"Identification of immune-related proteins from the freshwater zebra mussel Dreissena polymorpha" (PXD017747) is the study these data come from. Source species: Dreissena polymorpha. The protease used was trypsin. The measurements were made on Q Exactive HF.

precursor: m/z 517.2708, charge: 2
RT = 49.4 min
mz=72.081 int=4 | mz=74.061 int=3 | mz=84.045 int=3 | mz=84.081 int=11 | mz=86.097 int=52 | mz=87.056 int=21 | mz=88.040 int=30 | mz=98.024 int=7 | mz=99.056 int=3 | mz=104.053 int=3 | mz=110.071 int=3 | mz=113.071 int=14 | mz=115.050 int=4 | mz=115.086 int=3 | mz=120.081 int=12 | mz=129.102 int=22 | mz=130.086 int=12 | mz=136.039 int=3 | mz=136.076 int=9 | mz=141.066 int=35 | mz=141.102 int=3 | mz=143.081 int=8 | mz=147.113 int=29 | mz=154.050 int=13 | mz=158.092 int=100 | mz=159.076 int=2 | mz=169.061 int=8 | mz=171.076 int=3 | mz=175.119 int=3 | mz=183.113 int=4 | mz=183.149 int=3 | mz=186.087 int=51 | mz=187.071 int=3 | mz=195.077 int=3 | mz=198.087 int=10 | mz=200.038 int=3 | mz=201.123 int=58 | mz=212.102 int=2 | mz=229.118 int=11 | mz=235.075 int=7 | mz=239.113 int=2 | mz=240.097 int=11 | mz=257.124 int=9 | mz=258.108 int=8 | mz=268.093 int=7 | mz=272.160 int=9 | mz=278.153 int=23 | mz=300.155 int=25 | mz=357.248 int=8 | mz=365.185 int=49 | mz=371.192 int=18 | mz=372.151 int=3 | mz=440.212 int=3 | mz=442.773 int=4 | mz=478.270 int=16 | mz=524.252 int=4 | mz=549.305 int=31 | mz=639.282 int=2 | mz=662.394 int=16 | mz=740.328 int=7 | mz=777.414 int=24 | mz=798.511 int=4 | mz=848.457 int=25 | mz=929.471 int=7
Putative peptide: NAADIAISMK, 0.99
Formula: C43H76N12O15S
Theoretical neutral mass: 1032.5274 Da
Explained intensity: 78%
From protein: C3/C5 convertase (DPMN_149684, A0A9D4J5J2)
Position in protein: 150-159
Taxon: Dreissena polymorpha
Precursor neutral mass: 1032.527 Da
What each peak is: immonium K-NH3 (84.081); immonium L/I (86.097); a1 (87.056); immonium D (88.040); immonium M (104.053); internal-AA-CO (115.086); y1-H2O (129.102); y1-NH3 (130.086); internal-AA (143.081); y1 (147.113); a2 (158.092); internal-AD-CO (159.076); b2-NH3 (169.061); internal-IS-H2O (183.113); b2 (186.087); internal-AD (187.071); internal-IS (201.123); internal-DI (229.118); b3-H2O (239.113); b3-NH3 (240.097); b3 (257.124); internal-AAD (258.108); internal-AIS (272.160); y2 (278.153); internal-ADI (300.155); y3 (365.185); internal-AADI (371.192); b4 (372.151); y4 (478.270); y5 (549.305); y6 (662.394); y7 (777.414); y8 (848.457)